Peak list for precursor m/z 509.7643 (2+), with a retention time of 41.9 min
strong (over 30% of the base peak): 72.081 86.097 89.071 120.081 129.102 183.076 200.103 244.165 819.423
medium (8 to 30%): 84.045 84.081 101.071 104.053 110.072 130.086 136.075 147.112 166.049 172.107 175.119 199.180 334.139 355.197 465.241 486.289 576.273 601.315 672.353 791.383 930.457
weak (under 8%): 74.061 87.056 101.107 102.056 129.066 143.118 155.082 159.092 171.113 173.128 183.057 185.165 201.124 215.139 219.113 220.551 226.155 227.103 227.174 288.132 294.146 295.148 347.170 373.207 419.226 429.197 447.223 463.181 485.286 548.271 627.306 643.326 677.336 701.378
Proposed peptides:
- AQFADIEPK (confidence 0.99)
Molecular formula: C46H71N11O15 | Matched intensity: 66% | Protein match: Egl nine homolog 1 (EGLN1, Q9GZT9) | Position in protein: 351-359 | Observed mass: 1017.514 Da | Residues whose order the peaks leave open: A1-Q2
Ion assignments: 200.103 b2, 86.097 immonium L/I, 244.165 y2, 120.081 immonium F, 183.076 b2-17, 819.423 y7, 129.102 y1-18, 84.081 immonium K-17, 147.112 y1, 672.353 y6, 101.071 immonium Q, 355.197 y3-18, 84.045 immonium E-18, 486.289 y4, 172.107 a2, 130.086 y1-17, 601.315 y5, 334.139 internal-FAD, 930.457 y8-17, 465.241 y8-18^2+, 226.155 y2-18, 102.056 immonium E, 347.170 b3, 373.207 y3, 447.223 internal-FADI, 429.197 internal-ADIE, 219.113 internal-FA, 227.103 internal-EP, 101.107 immonium K

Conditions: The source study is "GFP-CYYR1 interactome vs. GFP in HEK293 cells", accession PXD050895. Sample organism: Homo sapiens. The sample: strain: HEK293; material: cell lysate; extract: GFP-Trap affinity pull-down. For digestion, trypsin was used. Peptides were fragmented with HCD and the spectra were recorded on Q Exactive HF-X.